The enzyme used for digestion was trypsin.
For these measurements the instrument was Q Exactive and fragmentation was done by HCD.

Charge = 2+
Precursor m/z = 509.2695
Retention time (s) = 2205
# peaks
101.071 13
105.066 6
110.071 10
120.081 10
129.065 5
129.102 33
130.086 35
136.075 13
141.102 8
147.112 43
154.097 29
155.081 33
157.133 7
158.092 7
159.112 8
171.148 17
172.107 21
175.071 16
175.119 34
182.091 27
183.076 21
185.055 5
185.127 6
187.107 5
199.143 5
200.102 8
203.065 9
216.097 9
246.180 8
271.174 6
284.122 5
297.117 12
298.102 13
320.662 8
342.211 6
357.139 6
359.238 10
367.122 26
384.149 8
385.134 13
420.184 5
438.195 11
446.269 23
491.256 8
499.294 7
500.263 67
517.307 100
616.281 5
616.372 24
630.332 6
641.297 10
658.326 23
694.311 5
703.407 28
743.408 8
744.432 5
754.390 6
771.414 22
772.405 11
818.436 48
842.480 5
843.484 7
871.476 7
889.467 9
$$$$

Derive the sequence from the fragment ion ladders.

Converting the precursor at m/z 509.2695 (2+) to neutral mass gives 1016.524 Da.

From a start of water plus a proton (19.018), the y ions read from the C-terminal end:
y1 175.119: +156.101 = R
y3 359.238: +184.119 = a gap consistent with A + L/I
y4 446.269: +87.031 = S
y5 517.307: +71.038 = A
y6 616.372: +99.065 = V
y7 703.407: +87.035 = S
y8 818.436: +115.029 = D
y9 889.467: +71.031 = A
Subtracting the last y ion from MH+: 128.06 = Q

Partial sequence: QADSVAS(184.119 Da)R.

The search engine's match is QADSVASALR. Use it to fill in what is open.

184.119 = AL (calculated 184.121)
Its calculated mass is 1016.525 Da, and the precursor gives 1016.524.

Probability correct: 99%
Assigned peaks: 517.307 is y5 | 500.263 is prec-H2O^2 | 818.436 is y8 | 175.119 is y1 | 703.407 is y7 | 182.091 is b2-H2O | 616.372 is y6 | 446.269 is y4 | 183.076 is b2-NH3 | 172.107 is a2 | 175.071 is internal-DS-CO | 298.102 is b3-NH3 | 101.071 is a1 | 385.134 is b4-NH3 | 297.117 is b3-H2O | 359.238 is y3 | 889.467 is y9 | 203.065 is internal-DS | 159.112 is internal-SV-CO | 384.149 is b4-H2O | 200.102 is b2 | 157.133 is internal-AL-CO | 499.294 is y5-H2O | 158.092 is y1-NH3 | 185.127 is internal-AL | 271.174 is y2-NH3 | 342.211 is y3-NH3 | 187.107 is internal-SV | 185.055 is internal-DS-H2O